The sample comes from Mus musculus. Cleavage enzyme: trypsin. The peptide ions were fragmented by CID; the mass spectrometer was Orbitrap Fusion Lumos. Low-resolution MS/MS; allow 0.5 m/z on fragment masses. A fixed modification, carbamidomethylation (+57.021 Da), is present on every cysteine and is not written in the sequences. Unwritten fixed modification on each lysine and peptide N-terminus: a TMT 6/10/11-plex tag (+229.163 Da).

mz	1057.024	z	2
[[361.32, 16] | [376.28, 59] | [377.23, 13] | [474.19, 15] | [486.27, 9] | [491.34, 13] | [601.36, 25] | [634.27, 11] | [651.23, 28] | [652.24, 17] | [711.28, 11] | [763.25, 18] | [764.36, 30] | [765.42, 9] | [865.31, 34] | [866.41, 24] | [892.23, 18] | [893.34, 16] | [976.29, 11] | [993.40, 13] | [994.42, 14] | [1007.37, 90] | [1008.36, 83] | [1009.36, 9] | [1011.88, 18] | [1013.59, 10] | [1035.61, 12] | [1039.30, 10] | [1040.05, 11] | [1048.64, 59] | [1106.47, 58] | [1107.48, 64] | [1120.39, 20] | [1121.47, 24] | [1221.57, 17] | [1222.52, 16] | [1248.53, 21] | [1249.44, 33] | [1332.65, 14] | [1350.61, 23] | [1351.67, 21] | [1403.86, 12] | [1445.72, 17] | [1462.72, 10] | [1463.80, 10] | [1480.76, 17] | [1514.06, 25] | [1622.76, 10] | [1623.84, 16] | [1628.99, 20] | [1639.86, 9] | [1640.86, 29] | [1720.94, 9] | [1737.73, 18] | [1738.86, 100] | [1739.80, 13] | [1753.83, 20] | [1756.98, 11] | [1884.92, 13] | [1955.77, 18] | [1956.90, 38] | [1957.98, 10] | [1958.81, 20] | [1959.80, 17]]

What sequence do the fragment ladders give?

For precursor m/z 1057.024 and charge 2+: neutral mass 2112.033 Da.

y ladder, read from the C-terminal end, beginning with water plus a proton (19.018):
y1 376.28: +357.26 = K(+229.16)
y2 491.34: +115.06 = D
y3 651.23: +159.89 = C(+57.02)
y4 764.36: +113.13 = L/I
y5 865.31: +100.95 = T
y6 993.40: +128.09 = Q
y7 1106.47: +113.07 = L/I
y8 1221.57: +115.10 = D
y9 1350.61: +129.04 = E
Subtracting the last y ion from MH+: 762.43 = a gap of unknown composition

b series read N-terminus first; origin at a proton (1.007):
b2 474.19: +473.18 = maybe D + E, or F + P, or L/I + M, or M(+15.99) + P, after taking off the terminal +229.16; order not shown
b3 634.27: +160.08 = C(+57.02)
b4 763.25: +128.98 = E
b5 892.23: +128.98 = E
b6 1007.37: +115.14 = D
b7 1120.39: +113.02 = L/I
b8 1248.53: +128.14 = Q
b10 1462.72: +214.19 = maybe D + V, or L/I + T; order not shown
b11 1622.76: +160.04 = C(+57.02)
b12 1737.73: +114.97 = D
What remains between the final b ion and the whole peptide (MH+, less water)? 357.30 = K(+229.16)

Partial sequence: {473.18}CEEDLQTLCDK. Each L may be isoleucine.

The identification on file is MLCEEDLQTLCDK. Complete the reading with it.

473.18: (+229.16)-ML, 473.287 by calculation
Calculated mass 2112.031 Da; observed 2112.033 Da.

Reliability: high, 99%
Fragment assignments:
y1: 376.28
y1 iso1: 377.23
b2: 474.19
y2: 491.34
b3: 634.27
y3: 651.23
b4: 763.25
y4: 764.36
y4 iso1: 765.42
y5: 865.31
y5 iso1: 866.41
b5: 892.23
y6: 993.40
b6: 1007.37
y7: 1106.47
b7: 1120.39
y8: 1221.57
y8 iso1: 1222.52
b8: 1248.53
y9-H2O: 1332.65
y9: 1350.61
y9 iso1: 1351.67
b10-NH3: 1445.72
b10: 1462.72
b10 iso1: 1463.80
b11: 1622.76
b12: 1737.73